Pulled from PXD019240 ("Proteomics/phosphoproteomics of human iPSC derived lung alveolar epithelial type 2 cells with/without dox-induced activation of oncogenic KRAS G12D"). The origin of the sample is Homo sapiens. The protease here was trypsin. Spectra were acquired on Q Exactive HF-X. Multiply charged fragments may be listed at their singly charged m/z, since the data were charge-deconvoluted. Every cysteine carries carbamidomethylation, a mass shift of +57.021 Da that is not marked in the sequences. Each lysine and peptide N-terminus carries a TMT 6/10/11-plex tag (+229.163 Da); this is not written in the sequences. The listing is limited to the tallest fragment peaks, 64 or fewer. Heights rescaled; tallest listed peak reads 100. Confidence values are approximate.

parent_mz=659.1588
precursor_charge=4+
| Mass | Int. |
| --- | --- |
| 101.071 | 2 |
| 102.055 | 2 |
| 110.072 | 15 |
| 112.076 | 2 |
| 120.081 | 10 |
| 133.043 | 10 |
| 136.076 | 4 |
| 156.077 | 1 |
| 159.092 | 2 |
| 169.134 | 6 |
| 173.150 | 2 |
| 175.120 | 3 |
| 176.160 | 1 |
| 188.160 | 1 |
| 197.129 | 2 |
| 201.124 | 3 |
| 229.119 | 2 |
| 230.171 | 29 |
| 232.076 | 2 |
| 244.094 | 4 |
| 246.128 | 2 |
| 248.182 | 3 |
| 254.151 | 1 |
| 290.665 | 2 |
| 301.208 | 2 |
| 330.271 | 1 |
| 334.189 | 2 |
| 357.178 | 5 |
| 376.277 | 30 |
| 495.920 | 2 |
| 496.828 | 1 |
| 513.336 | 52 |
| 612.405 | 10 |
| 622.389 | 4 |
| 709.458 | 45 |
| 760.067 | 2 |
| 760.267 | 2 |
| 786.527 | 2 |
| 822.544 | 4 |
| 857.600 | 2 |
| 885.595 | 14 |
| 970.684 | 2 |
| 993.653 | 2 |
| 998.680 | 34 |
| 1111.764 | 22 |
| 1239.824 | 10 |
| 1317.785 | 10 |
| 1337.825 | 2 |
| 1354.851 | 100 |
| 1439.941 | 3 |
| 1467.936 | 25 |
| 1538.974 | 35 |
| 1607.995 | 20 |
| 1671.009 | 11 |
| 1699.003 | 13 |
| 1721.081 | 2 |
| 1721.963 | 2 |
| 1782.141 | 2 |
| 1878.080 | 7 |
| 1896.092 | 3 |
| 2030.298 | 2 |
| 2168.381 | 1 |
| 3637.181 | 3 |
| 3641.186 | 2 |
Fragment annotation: 376.277 -> y1 | 513.336 -> y2 | 612.405 -> y3 | 709.458 -> y4 | 822.544 -> y5 | 301.208 -> b1 | 786.527 -> b4 | 885.595 -> b5 | 998.680 -> b6 | 1111.764 -> b7 | 1239.824 -> b8 | 1354.851 -> b9 | 1467.936 -> b10 | 1538.974 -> b11 | 1699.003 -> b12 | 1337.825 -> b9-NH3 | 857.600 -> a5 | 970.684 -> a6 | 1439.941 -> a10 | 1671.009 -> a12 | 169.134 -> int. PV-CO | 197.129 -> int. PV | 201.124 -> int. DI-CO | 229.119 -> int. DI | 232.076 -> int. AC | 244.094 -> int. QD | 334.189 -> int. PVH | 357.178 -> int. IQD | 101.071 -> immonium Q | 110.072 -> immonium H | 133.043 -> immonium C(cam) | 230.171 -> intact tag
Top candidate: AAGKVIIQDIACLLPVHK (very strong, 99%)
Modifications: only the fixed ones
Calculated monoisotopic mass: 2632.6071 Da
Precursor mass error: -0.4 ppm
Explained intensity: 82%
Protein's organism: Homo sapiens
Order taken from the database: A2-K4